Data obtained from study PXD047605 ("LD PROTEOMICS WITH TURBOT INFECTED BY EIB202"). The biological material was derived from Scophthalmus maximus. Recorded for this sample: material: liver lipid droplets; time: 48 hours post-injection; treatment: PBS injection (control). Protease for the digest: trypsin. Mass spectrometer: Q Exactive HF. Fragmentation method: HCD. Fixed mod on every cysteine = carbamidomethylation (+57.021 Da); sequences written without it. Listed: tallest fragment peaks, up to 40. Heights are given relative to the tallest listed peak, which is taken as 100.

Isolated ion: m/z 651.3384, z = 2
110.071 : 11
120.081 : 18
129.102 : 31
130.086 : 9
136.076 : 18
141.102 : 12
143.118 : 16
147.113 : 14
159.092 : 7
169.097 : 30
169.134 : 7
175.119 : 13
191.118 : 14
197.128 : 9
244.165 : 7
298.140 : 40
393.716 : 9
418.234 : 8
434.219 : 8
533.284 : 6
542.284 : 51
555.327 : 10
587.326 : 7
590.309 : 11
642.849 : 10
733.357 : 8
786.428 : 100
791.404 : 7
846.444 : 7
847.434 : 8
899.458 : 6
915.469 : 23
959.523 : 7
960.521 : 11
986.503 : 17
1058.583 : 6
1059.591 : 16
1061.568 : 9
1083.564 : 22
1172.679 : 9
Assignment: AFPAEPVGVVCR (confidence 99%)
PTMs: only the fixed ones
Monoisotopic mass: 1300.6598 Da
Mass error: +1.9 ppm
Share of listed intensity explained: 62%
Backbone bonds with an ion: 8 of 11
Precursor neutral mass: 1300.662 Da
Matched peaks:
786.428: y7
542.284: y10^2
298.140: internal-PAE
169.097: internal-PA
915.469: y8
1083.564: y10
120.081: immonium F
986.503: y9
191.118: a2
175.119: y1
141.102: internal-PA-28
590.309: y5
197.128: internal-PV
393.716: y7^2
434.219: y3
169.134: internal-PV-28
533.284: y4